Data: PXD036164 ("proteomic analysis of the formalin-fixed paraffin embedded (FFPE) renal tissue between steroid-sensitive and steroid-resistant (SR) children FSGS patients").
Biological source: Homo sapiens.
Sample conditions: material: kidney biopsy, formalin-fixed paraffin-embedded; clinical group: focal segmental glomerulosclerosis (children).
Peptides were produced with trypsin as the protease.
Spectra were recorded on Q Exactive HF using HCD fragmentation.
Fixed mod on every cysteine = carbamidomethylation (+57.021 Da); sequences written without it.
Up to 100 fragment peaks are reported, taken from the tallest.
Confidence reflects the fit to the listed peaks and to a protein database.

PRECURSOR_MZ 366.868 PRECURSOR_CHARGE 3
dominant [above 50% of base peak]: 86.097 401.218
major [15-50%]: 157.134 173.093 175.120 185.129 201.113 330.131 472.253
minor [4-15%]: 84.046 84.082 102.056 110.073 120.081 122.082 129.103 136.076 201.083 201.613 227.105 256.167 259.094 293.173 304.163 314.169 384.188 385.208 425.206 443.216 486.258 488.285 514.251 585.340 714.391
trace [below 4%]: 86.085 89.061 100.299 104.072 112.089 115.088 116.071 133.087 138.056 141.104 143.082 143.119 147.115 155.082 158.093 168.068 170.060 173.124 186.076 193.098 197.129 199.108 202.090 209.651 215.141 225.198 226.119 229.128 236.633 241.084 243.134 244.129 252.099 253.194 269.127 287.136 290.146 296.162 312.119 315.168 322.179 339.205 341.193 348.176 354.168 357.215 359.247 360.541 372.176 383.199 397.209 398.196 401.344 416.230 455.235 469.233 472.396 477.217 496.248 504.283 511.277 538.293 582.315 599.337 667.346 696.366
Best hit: AIAEELAPER [99%]
Assignments:
m/z 175.120: y1
m/z 304.163: y2
m/z 401.218: y3
m/z 201.113: y3²⁺
m/z 472.253: y4
m/z 236.633: y4²⁺
m/z 585.340: y5
m/z 293.173: y5²⁺
m/z 714.391: y6
m/z 185.129: b2
m/z 256.167: b3
m/z 385.208: b4
m/z 514.251: b5
m/z 158.093: y1-NH3
m/z 287.136: y2-NH3
m/z 383.199: y3-H2O
m/z 384.188: y3-NH3
m/z 455.235: y4-NH3
m/z 696.366: y6-H2O
m/z 496.248: b5-H2O
m/z 157.134: a2
m/z 357.215: a4
m/z 486.258: a5
m/z 199.108: internal-PE-CO
m/z 215.141: internal-EL-CO
m/z 227.105: internal-PE
m/z 241.084: internal-EE-H2O
m/z 243.134: internal-EL
m/z 259.094: internal-EE
m/z 312.119: internal-AEE-H2O
m/z 330.131: internal-AEE
m/z 354.168: internal-EEL-H2O
m/z 372.176: internal-EEL
m/z 443.216: internal-IAEE
m/z 84.046: imm. E-H2O
m/z 86.097: imm. L/I
m/z 102.056: imm. E
m/z 112.089: imm. R-NH3
m/z 201.613: y3²⁺ isotope